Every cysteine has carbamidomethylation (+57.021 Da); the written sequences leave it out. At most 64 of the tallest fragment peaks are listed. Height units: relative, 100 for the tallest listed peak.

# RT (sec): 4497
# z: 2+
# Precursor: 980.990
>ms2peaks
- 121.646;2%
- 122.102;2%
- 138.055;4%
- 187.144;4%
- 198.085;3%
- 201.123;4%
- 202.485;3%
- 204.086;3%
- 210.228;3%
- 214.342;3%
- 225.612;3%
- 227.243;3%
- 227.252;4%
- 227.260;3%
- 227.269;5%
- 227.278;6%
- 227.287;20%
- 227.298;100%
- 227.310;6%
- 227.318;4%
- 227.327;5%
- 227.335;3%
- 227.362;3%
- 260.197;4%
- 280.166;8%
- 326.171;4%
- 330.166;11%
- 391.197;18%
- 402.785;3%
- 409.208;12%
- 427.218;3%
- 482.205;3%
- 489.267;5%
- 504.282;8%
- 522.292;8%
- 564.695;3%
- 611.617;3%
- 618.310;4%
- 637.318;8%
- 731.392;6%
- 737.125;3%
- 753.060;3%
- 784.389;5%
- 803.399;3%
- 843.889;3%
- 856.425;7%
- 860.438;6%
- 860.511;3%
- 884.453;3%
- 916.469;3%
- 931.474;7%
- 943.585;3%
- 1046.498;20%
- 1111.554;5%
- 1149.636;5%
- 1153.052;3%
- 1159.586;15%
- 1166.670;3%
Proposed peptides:
1) EPVTLDFLDAELENDIK (almost certain)
PTMs: none
Chemical formula: C87H137N19O32
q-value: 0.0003
Source protein: Voltage-dependent calcium channel subunit alpha-2/delta-1 (CACNA2D1, P54289)
Residues: 555-571
Organism: Homo sapiens
Measured neutral mass: 1959.965 Da
Residues whose order the peaks leave open: P2-V3, L5-F7, N14-D15, I16-K17
Peaks accounted for:
260.197	y2 +IK
489.267	y4 +ND
618.310	y5 +E
731.392	y6 +L
860.438	y7 +E
931.474	y8 +A
1046.498	y9 +D
1159.586	y10 +L
916.469	y16^2+
326.171	b3 +EPV
427.218	b4 +T
409.208	b4-H2O
522.292	b5-H2O
637.318	b6-H2O
784.389	b7-H2O
330.166	internal-TLD

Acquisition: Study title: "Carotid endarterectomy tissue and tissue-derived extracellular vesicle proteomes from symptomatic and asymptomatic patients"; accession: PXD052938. This one is from Homo sapiens. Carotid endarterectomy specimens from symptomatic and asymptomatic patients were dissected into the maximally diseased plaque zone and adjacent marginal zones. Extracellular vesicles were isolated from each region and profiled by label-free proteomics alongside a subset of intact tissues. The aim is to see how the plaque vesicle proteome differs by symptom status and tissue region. Cleavage enzyme: trypsin. Setup: Orbitrap Exploris 480, HCD.